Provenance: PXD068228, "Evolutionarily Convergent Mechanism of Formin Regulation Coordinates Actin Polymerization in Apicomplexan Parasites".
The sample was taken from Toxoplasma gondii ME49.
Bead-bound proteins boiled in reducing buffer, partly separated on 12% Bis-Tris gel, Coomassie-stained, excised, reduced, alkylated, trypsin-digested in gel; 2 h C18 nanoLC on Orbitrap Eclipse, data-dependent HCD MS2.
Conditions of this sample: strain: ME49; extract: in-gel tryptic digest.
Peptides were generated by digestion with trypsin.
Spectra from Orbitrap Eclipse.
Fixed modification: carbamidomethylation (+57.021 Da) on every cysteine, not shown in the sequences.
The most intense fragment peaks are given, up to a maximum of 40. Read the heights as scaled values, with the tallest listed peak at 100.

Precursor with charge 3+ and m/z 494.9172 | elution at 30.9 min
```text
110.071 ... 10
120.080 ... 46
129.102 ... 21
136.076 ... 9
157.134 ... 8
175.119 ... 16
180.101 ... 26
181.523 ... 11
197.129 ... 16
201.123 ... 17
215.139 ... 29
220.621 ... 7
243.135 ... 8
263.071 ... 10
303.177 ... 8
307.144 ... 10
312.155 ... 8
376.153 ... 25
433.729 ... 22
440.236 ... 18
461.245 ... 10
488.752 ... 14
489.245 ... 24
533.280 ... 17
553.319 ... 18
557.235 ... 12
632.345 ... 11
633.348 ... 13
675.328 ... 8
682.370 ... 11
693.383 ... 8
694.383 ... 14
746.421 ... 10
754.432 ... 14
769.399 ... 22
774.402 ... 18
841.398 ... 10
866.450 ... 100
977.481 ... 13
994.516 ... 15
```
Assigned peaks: 175.12 y1; 303.18 y2; 440.24 y3; 220.62 y3^2+; 553.32 y4; 682.37 y5; 769.40 y6; 866.45 y7; 433.73 y7^2+; 994.52 y8; 376.15 b3; 489.25 b4; 977.48 y8-NH3; 488.75 y8-H2O^2+; 197.13 b2-CH4SO; 312.16 b3-CH4SO; 461.25 a4; 215.14 internal EL-CO; 243.14 internal EL; 263.07 internal M(ox)D; 110.07 H immonium
Suggested sequence: IM(ox)DIQPSELHQR [firm]
Modifications: oxidation on M2; Molecular formula: C62H103N19O21S; Theoretical neutral mass: 1481.7297 Da; Mass error: +0.1 ppm; Share of listed intensity explained: 59%; Backbone bonds with an ion: 9 of 11; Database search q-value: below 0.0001